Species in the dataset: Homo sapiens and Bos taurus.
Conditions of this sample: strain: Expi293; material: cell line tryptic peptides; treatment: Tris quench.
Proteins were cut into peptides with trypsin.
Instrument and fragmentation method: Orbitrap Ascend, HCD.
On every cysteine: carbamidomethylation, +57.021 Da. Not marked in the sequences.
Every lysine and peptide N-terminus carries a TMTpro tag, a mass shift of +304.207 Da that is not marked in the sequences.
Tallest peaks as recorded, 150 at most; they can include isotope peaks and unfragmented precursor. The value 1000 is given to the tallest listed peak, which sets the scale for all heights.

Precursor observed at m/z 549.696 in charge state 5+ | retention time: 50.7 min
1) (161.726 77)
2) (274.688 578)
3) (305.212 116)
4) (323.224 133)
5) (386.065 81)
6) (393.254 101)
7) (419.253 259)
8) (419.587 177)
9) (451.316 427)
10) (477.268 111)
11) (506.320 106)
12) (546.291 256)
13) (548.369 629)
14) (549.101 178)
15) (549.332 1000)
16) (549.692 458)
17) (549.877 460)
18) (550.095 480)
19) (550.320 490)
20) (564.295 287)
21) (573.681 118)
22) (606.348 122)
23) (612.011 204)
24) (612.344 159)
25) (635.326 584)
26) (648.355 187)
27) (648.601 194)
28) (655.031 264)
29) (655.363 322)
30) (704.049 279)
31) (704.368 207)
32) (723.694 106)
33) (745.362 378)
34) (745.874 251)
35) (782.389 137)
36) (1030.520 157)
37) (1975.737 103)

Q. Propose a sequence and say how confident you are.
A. DGSAFEDGLRHPFIVNHPK 0.99

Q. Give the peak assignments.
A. 274.688: y2++ | 305.212: intact tag | 419.253: y8+++ | 419.587: y8+++ isotope | 451.316: y1 | 477.268: b2 | 506.320: y6++ | 546.291: prec-NH3^5 | 564.295: b3 | 573.681: y12+++ | 612.011: y13+++ | 612.344: y13+++ isotope | 635.326: b4 | 655.031: y14+++ | 655.363: y14+++ isotope | 704.049: y15+++ | 745.362: b11++ | 782.389: b5 | 1030.520: b16++

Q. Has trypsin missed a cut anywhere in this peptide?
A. The number of missed sites is 1: after R10.

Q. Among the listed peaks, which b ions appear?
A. b2, b3, b4, b5, b11 and b16.

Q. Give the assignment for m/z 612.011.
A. You are looking at y13+++ at m/z 612.011, which corresponds to the last 13 residues (DGLRHPFIVNHPK), charge 3+.